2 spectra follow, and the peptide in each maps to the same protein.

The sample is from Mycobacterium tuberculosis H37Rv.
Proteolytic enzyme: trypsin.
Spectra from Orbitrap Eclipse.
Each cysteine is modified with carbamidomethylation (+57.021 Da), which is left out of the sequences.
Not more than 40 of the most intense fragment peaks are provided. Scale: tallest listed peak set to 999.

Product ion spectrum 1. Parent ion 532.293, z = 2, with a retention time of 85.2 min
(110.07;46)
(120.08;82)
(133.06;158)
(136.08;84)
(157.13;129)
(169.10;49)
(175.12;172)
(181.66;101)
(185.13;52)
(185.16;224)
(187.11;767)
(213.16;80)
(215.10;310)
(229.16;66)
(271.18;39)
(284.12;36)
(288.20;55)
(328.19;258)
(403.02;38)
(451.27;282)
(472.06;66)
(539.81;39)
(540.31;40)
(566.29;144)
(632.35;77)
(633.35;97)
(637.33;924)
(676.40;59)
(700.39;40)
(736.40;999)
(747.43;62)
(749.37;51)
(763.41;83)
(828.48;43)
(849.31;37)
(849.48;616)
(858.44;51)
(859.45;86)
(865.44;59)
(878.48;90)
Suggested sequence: DVIVADYLR
Chance of being right: 99%
Other possibilities: none in contention
Assignments:
m/z 136.08: imm Y
m/z 175.12: y1
m/z 185.16: internal VI-CO
m/z 187.11: a2
m/z 213.16: internal VI
m/z 215.10: b2
m/z 271.18: y2-NH3
m/z 288.20: y2
m/z 328.19: b3
m/z 451.27: y3
m/z 566.29: y4
m/z 637.33: y5
m/z 736.40: y6
m/z 849.48: y7

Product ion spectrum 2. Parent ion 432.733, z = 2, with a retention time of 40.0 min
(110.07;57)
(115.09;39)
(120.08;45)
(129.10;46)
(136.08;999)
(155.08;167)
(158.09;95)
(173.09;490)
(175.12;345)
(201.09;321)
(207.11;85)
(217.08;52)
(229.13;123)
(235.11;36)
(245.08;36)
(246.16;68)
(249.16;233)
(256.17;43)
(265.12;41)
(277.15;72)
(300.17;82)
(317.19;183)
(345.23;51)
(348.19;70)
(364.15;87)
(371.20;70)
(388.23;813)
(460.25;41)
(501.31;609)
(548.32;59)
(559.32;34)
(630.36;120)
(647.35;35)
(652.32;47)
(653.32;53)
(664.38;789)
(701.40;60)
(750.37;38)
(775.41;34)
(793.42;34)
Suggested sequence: AEYLAAAR
Chance of being right: 99%
Other possibilities: none in contention
Assignments:
m/z 136.08: imm Y
m/z 158.09: y1-NH3
m/z 173.09: a2
m/z 175.12: y1
m/z 201.09: b2
m/z 229.13: y2-NH3
m/z 246.16: y2
m/z 249.16: internal YL-CO
m/z 256.17: internal LAA
m/z 277.15: internal YL
m/z 300.17: y3-NH3
m/z 317.19: y3
m/z 348.19: internal YLA
m/z 364.15: b3
m/z 371.20: y4-NH3
m/z 388.23: y4
m/z 501.31: y5
m/z 647.35: y6-NH3
m/z 664.38: y6
m/z 775.41: y7-H2O
m/z 793.42: y7

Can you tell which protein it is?
Triple specificity protein phosphatase PtpB (ptpB, I6WXK4).

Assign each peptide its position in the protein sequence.
DVIVADYLR (183-191), AEYLAAAR (236-243).

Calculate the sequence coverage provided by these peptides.
Coverage = 17/276 residues = 6%.